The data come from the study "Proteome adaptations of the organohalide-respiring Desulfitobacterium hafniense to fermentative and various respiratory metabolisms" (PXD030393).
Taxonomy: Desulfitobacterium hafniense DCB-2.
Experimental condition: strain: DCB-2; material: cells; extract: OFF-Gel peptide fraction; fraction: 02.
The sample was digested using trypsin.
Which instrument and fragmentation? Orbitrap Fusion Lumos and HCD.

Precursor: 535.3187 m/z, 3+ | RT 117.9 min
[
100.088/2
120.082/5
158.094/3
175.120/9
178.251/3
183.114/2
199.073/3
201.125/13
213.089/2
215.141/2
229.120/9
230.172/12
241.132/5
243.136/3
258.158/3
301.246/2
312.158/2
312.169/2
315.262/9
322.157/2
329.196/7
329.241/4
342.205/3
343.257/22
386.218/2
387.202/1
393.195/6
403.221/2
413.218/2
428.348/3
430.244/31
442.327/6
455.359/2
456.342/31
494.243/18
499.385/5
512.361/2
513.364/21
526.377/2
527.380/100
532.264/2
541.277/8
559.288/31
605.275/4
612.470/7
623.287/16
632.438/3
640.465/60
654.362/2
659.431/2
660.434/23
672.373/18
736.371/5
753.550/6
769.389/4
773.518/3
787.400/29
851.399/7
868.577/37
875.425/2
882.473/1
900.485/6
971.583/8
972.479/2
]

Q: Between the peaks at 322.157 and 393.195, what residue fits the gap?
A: A difference of 71.038 is observed; it matches alanine (A), residue mass 71.037.

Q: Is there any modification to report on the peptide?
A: Yes, a TMT 6/10/11-plex tag on the N-terminus and oxidation on M11.

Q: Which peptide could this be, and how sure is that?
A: {"(+229.16)-IIAILDLETAM(+15.99)R": "confident"}

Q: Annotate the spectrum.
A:
y1: 175.120
y2: 322.157
y3: 393.195
y4: 494.243
y5: 623.287
y6: 736.371
y7: 851.399
b1: 343.257
b2: 456.342
b3: 527.380
b4: 640.465
b5: 753.550
b6: 868.577
y1-NH3: 158.094
y2-CH4SO: 258.158
y3-CH4SO: 329.196
y4-CH4SO: 430.244
y5-CH4SO: 559.288
y5-H2O: 605.275
y6-CH4SO: 672.373
y7-CH4SO: 787.400
y8-CH4SO: 900.485
a1: 315.262
a2: 428.348
a3: 499.385
a4: 612.470
internal-LD-CO: 201.125
internal-LE-CO: 215.141
internal-LD: 229.120
internal-LE: 243.136
internal-ILD: 342.205
intact tag: 230.172

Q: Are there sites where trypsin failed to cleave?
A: Zero.

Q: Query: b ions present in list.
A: b1, b2, b3, b4, b5 and b6.